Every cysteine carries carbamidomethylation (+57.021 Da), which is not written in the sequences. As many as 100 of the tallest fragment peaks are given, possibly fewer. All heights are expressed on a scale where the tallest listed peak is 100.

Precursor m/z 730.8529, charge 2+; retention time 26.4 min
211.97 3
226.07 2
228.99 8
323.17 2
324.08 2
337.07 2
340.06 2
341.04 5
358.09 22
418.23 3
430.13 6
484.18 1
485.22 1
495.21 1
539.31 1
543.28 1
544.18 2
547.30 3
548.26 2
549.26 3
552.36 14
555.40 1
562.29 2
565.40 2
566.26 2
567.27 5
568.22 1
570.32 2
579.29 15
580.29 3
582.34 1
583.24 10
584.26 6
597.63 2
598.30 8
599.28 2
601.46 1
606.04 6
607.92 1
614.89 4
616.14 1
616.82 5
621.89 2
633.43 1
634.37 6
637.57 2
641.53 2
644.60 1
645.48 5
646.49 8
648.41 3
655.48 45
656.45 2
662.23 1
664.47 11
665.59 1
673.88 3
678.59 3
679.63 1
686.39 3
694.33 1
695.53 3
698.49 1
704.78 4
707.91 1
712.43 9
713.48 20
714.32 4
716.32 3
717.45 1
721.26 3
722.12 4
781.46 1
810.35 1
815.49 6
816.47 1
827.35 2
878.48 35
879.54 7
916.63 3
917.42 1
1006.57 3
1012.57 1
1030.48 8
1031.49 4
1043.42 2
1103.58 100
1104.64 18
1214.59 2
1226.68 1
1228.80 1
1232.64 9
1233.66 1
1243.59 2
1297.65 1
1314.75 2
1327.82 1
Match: NNEPQPFSESIAK
Match probability: 0.50
Other candidates: NNEPQPFSESLAK (0.50)
Leucine and isoleucine cannot be told apart here.
Assigned peaks under the best match:
- y4, 418.23
- y5, 547.30
- y6, 634.37
- y8, 878.48
- y9, 1006.57
- y10, 1103.58
- y10++, 552.36
- y11, 1232.64
- y11++, 616.82
- y12++, 673.88
- b2, 228.99
- b3, 358.09
- b5, 583.24
- b7, 827.35
- b11, 1243.59
- b2-NH3, 211.97
- b3-H2O, 340.06
- b3-NH3, 341.04
- b5-NH3, 566.26
- y5 isotope, 548.26
- y8 isotope, 879.54
- y10 isotope, 1104.64
- y11 isotope, 1233.66

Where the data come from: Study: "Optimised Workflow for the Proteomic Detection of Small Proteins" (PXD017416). The sample originates from Bacillus subtilis subsp. subtilis str. 168. Conditions of this sample: strain: 168 trp+; material: cells (intracellular proteins); extract: Lys-C digest; method: LTQ Orbitrap Elite, CID. For these spectra the fragmentation method was CID. The fragment scans are low resolution (about ±0.5 m/z).